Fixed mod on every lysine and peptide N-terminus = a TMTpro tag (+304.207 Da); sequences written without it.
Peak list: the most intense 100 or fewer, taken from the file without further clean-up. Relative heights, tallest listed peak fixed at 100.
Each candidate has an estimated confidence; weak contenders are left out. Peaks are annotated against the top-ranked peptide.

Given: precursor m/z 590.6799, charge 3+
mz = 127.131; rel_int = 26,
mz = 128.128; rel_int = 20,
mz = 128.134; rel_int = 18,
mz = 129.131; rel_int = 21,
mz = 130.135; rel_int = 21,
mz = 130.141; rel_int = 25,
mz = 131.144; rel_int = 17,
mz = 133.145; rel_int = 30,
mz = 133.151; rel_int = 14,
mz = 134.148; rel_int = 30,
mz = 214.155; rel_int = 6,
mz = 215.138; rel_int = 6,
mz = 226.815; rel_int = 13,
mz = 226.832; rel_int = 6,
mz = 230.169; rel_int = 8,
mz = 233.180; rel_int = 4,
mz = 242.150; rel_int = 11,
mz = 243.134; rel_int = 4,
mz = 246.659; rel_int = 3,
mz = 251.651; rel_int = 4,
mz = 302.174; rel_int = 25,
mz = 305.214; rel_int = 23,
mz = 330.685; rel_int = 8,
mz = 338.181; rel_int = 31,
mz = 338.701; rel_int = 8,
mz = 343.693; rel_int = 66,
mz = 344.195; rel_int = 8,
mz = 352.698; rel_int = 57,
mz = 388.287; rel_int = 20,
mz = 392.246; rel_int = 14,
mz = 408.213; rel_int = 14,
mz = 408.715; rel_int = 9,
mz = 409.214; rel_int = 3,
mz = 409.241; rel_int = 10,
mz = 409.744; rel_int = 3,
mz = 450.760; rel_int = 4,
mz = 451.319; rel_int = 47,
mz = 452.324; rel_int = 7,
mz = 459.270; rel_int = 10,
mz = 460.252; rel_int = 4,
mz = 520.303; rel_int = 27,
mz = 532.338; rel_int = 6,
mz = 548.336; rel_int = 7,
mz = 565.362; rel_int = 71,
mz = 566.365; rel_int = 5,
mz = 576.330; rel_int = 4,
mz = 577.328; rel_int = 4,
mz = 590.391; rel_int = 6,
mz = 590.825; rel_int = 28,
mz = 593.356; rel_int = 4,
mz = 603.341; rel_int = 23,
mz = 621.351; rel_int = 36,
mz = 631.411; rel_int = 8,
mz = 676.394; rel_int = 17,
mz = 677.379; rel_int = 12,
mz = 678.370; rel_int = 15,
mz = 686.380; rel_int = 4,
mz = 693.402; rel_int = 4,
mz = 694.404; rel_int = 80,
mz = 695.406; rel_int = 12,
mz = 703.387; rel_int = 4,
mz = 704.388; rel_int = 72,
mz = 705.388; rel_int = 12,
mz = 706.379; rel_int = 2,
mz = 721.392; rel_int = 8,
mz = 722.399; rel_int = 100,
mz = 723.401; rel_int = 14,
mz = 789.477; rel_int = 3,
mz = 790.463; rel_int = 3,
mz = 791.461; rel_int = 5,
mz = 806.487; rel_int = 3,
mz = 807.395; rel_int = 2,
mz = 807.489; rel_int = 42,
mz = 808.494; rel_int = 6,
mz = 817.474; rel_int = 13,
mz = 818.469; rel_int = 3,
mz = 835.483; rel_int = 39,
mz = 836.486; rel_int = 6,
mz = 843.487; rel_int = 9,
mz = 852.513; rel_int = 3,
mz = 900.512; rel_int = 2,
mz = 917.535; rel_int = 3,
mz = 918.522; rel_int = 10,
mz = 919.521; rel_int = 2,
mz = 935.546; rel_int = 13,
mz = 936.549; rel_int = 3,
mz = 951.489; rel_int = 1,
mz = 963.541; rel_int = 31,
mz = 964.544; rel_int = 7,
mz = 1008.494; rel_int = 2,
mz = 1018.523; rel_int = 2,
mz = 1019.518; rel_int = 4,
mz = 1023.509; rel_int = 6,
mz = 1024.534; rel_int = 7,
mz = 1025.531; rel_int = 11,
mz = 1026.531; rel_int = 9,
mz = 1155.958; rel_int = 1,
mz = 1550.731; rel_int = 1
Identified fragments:
b4: 722.399
y3: 694.404
b4-H2O: 704.388
y2: 565.362
y1: 451.319
y4: 807.489
b5: 835.483
b3: 621.351
b6: 963.541
tag reporter: 134.148
tag reporter: 133.145
b2: 520.303
tag reporter: 127.131
tag reporter: 130.141
whole tag: 305.214
b3-H2O: 603.341
tag reporter: 129.131
tag reporter: 130.135
tag reporter: 128.128
tag reporter: 128.134
y3-H2O: 676.394
tag reporter: 131.144
tag reporter: 133.151
b1: 392.246
b4 13C: 723.401
b5-H2O: 817.474
y5: 935.546
b4-H2O 13C: 705.388
y3 13C: 695.406
y3-NH3: 677.379
int(IQ): 242.150
y5-NH3: 918.522
y5-H2O^2: 459.270
y3-H2O^2: 338.701
y1 13C: 452.324
y2-NH3: 548.336
b6 13C: 964.544
int(TI): 215.138
y4 13C: 808.494
int(IQ-CO): 214.155
b5 13C: 836.486
y2 13C: 566.365
int(IE): 243.134
a3: 593.356
y4-NH3: 790.463
y5-H2O: 917.535
y4-H2O: 789.477
y5 13C: 936.549
y5-NH3 13C: 919.521
Call: SQTTIQIENK
Confidence in the match: very strong, 99%
Mods: only the fixed ones | Matched intensity: 69% | Bonds covered: 9 of 9 | Protein: MBL fold metallo-hydrolase (B9G79_04775, A0A1Z3N653) | Species: Bdellovibrio bacteriovorus | Precursor neutral mass: 1769.018 Da

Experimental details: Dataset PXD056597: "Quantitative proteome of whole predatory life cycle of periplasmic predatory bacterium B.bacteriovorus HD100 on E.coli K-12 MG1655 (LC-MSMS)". The sample originates from Bdellovibrio bacteriovorus HD100. Conditions of this sample: strain: HD100 and K-12 MG1655; material: cell pellet; genotype: wild type; medium: Ca/HEPES buffer. The digestion used trypsin. Instrument of acquisition: Orbitrap Fusion Lumos.